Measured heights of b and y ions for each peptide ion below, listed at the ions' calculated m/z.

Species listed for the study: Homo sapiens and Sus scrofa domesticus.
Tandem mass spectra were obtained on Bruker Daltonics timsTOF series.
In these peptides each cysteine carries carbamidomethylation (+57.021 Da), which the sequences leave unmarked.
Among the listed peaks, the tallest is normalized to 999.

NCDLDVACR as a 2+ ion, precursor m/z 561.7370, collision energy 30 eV
275.081	608	b2
335.150	932	y2
390.108	608	b3
406.187	266	y3
503.192	391	b4
505.255	966	y4
618.219	608	b5
620.282	691	y5
733.366	999	y6
848.393	724	y7
1008.424	458	y8

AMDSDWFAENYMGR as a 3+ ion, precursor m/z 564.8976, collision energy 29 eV
232.140	768	y2
363.181	759	y3
405.144	346	b4
520.171	336	b5
526.244	989	y4
640.287	778	y5
706.250	461	b6
769.330	989	y6
840.367	557	y7
853.319	451	b7
987.435	999	y8
1167.441	797	b10

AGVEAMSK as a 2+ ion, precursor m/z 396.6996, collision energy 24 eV
234.145	267	y2
357.177	298	b4
365.185	325	y3
436.222	488	y4
565.265	999	y5
664.333	267	y6
721.355	628	y7